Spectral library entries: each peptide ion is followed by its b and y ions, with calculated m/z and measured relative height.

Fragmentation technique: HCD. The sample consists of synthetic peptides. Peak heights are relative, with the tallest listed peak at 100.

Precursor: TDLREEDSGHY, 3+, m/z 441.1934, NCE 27
182.081[5%] (y1),
217.082[17%] (b2),
243.637[1%] (b4 2+),
319.140[9%] (y2),
376.162[4%] (y3),
463.194[16%] (y4),
486.267[1%] (b4),
496.707[13%] (y8 2+),
553.249[100%] (y9 2+),
578.221[8%] (y5),
610.763[83%] (y10 2+),
615.310[2%] (b5),
707.263[1%] (y6),
836.306[1%] (y7),
1003.433[1%] (b9)

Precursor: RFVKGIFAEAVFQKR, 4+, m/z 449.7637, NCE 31
175.119[23%] (y1),
216.140[2%] (y3 2+),
266.174[1%] (b4 2+),
289.674[35%] (y4 2+),
294.684[11%] (b5 2+),
303.214[24%] (y2),
304.177[12%] (b2),
339.208[9%] (y5 2+),
351.227[11%] (b6 2+),
365.870[4%] (y9 3+),
374.727[20%] (y6 2+),
403.245[36%] (b3),
424.761[7%] (b7 2+),
431.272[59%] (y3),
439.248[17%] (y7 2+),
460.279[14%] (b8 2+),
465.270[3%] (y12 3+),
474.767[37%] (y8 2+),
524.801[25%] (b9 2+),
531.340[33%] (b4),
547.315[4%] (y14 3+),
548.301[56%] (y9 2+),
560.319[41%] (b10 2+),
578.341[100%] (y4),
588.362[17%] (b5),
604.843[3%] (y10 2+),
609.853[9%] (b11 2+),
633.354[12%] (y11 2+),
677.409[19%] (y5),
697.401[1%] (y12 2+),
701.446[6%] (b6),
748.446[17%] (y6),
848.514[1%] (b7),
877.489[11%] (y7),
919.551[2%] (b8),
948.526[6%] (y8),
1095.595[2%] (y9)

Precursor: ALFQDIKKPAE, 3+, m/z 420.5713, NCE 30
148.060[6%] (y1),
185.128[19%] (b2),
219.098[4%] (y2),
316.150[27%] (y3),
343.216[15%] (y6 2+),
400.729[6%] (y7 2+),
444.245[20%] (y4),
464.759[26%] (y8 2+),
538.293[100%] (y9 2+),
572.340[16%] (y5),
594.835[13%] (y10 2+),
685.424[8%] (y6),
800.451[24%] (y7),
928.510[4%] (y8)

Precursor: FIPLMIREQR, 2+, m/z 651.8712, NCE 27
175.119[16%] (y1),
261.160[12%] (b2),
303.178[70%] (y2),
432.220[4%] (y3),
500.786[3%] (b8 2+),
521.795[100%] (y8 2+),
578.337[4%] (y9 2+),
588.321[2%] (y4),
701.405[3%] (y5),
871.522[3%] (b7),
1000.565[48%] (b8),
1042.583[20%] (y8),
1128.623[10%] (b9)

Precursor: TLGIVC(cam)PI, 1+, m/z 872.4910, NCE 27
215.139[7%] (b2),
229.155[52%] (y2),
272.160[17%] (b3),
385.245[27%] (b4),
389.185[100%] (y3),
484.313[27%] (b5),
488.254[6%] (y4),
644.344[30%] (b6),
658.359[4%] (y6),
741.396[4%] (b7)

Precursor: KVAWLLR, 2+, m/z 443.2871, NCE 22
175.119[5%] (y1),
228.171[11%] (b2),
288.203[3%] (y2),
299.208[2%] (b3),
401.287[6%] (y3),
485.287[2%] (b4),
587.366[15%] (y4),
598.371[1%] (b5),
658.404[100%] (y5),
711.455[3%] (b6),
757.472[61%] (y6)